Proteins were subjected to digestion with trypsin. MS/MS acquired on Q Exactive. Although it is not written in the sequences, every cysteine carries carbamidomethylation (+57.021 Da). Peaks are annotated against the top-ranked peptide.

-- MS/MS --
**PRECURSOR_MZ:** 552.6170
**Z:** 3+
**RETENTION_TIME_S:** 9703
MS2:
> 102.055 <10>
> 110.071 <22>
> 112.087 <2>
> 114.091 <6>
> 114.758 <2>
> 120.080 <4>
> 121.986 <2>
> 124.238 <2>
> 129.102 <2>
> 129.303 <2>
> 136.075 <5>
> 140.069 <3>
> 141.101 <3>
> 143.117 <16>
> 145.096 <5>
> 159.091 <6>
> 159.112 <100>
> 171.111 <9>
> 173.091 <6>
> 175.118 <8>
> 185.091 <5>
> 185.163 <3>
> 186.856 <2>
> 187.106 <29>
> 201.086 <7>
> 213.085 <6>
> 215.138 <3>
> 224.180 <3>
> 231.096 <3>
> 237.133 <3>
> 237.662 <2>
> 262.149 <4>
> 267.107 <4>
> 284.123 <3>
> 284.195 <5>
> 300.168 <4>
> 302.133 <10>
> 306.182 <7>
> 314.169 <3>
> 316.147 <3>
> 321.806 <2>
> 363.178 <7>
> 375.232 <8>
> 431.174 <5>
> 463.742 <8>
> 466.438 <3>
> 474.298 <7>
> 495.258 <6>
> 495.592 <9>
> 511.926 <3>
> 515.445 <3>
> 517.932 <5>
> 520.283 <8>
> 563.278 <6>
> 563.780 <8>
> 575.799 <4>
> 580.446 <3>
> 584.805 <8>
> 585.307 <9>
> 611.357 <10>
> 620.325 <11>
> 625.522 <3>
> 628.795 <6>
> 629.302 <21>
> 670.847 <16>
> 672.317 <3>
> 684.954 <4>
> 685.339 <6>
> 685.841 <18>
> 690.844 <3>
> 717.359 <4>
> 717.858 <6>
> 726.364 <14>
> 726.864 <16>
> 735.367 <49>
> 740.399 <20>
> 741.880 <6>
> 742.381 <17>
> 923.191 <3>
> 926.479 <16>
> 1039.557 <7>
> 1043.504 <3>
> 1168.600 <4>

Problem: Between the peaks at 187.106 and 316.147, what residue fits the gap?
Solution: The spacing of 129.041 matches glutamate (E), whose residue mass is 129.043.

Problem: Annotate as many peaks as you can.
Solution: y1 +R = 175.118, y2 +S = 262.149, y3 +L = 375.232, y4 +V = 474.298, y5 +H = 611.357, y5^2 = 306.182, y6 +E = 740.399, y7 +W = 926.479, y7^2 = 463.742, y8 +L = 1039.557, y8^2 = 520.283, y9 +E = 1168.600, y9^2 = 584.805, y10^2 +A = 620.325, y11^2 +T = 670.847, y12^2 +E = 735.367, b2 +SV = 187.106, b3 +E = 316.147, y9-H2O^2 = 575.799, y12-H2O^2 = 726.364, a2 = 159.112, int TA-CO = 145.096, int TA = 173.091, int AE = 201.086, int ET-H2O = 213.085, int ET = 231.096, int HV = 237.133, int EH = 267.107, int ETA-H2O = 284.123, int LW = 300.168, int ETA = 302.133, int AEL = 314.169, int ETAE = 431.174, immonium E = 102.055, immonium H = 110.071, immonium R-NH3 = 112.087, immonium W = 159.091, y9^2+i = 585.307, y12-H2O^2+i = 726.864

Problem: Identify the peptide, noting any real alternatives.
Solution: SVETAELWEHVLSR
Confidence in the match: secure

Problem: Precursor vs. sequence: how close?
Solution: The calculated m/z is 552.6178, so the error is -1.4 ppm.